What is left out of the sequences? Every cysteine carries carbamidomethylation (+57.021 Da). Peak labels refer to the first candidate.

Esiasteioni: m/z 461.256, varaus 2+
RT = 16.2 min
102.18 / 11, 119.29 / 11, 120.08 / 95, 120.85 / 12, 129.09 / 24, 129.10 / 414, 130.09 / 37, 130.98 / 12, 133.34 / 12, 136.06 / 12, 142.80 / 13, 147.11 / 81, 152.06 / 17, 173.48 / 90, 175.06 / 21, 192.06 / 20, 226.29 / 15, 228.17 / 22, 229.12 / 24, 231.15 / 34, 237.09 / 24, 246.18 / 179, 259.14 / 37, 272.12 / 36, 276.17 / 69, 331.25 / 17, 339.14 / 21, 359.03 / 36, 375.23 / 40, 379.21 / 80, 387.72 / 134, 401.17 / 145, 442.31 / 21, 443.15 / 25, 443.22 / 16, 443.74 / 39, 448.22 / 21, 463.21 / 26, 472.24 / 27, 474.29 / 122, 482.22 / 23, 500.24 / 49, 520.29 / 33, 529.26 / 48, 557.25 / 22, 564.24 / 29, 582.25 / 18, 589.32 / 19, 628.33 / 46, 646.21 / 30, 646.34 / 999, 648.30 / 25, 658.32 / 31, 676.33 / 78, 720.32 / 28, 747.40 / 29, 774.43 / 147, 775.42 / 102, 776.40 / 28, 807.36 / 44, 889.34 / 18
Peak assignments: {"y6": 646.34, "y1-H2O": 129.10, "y2": 246.18, "y7": 774.43, "int. GDVE": 401.17, "y7^2": 387.72, "y4": 474.29, "imm(F)": 120.08, "y1": 147.11, "y7-NH3^2": 379.21, "b6": 676.33, "b2": 276.17, "y6-H2O": 628.33, "y3": 375.23, "b2-NH3": 259.14, "y1-NH3": 130.09, "int. GDV": 272.12, "b6-H2O": 658.32, "int. VE": 229.12, "y2-H2O": 228.17, "b4": 448.22, "y5": 589.32}
Top candidate: FKGDVEVK
Reliability: 0.99
Elemental formula: C42H68N10O13
Calculated mass: 920.4967 Da
Bonds covered: 7 of 7
Protein match: Glyceraldehyde-3-phosphate dehydrogenase (SJAG_06622, T0S0Y2)
Position in protein: 56-63
Neutral mass: 920.497 Da

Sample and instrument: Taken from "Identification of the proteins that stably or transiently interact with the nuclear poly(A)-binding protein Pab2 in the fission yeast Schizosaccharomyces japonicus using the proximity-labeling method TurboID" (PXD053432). Sample organism: Schizosaccharomyces japonicus. Cells lysed in RIPA buffer; biotinylated proteins captured on streptavidin beads, trypsin-digested, desalted on SOLAµ plates; label-free nanoLC-MS/MS (Easy-nLC 1200, 60-min C18 gradient) on Orbitrap Fusion; MaxQuant search. Digestion of the proteins employed trypsin. Peptides were fragmented with HCD and the spectra were recorded on Orbitrap Fusion.